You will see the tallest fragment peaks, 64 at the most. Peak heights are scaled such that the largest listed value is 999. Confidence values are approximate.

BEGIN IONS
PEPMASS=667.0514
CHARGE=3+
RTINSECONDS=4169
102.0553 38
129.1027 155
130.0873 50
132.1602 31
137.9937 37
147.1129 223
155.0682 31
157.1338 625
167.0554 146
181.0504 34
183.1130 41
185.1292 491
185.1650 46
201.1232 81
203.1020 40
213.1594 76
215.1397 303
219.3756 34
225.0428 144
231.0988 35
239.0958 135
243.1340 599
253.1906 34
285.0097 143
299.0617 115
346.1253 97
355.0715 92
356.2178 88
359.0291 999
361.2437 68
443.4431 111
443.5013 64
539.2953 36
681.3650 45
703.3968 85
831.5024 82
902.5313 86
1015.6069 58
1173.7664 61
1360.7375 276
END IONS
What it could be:
* ALLELVTEDLAKENVTLK	0.90
Formula: C89H155N21O30
Theoretical neutral mass: 1998.1249 Da
Precursor error: +3.7 ppm
Matched intensity: 41%
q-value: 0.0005
From protein: Lipoprotein (HMPREF9195_02372, A0AA87NN64)
Residues: 42-59
Order not shown by the fragments: A1-L2, L3-V6, T7-D9, E13-V15, T16-L17
Fragment ions:
102.0553 → immonium E
129.1027 → y_1-H2O
130.0873 → y_1-NH3
147.1129 → y_1
157.1338 → a_2
185.1292 → b_2
346.1253 → internal TED
356.2178 → internal LLE
361.2437 → y_3
703.3968 → y_6
831.5024 → y_7
902.5313 → y_8
1015.6069 → y_9
1360.7375 → y_12

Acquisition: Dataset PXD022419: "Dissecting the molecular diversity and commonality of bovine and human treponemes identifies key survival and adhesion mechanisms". The sample: material: cell pellet. Proteins were subjected to digestion with trypsin. Mass spectrometer used: Q Exactive.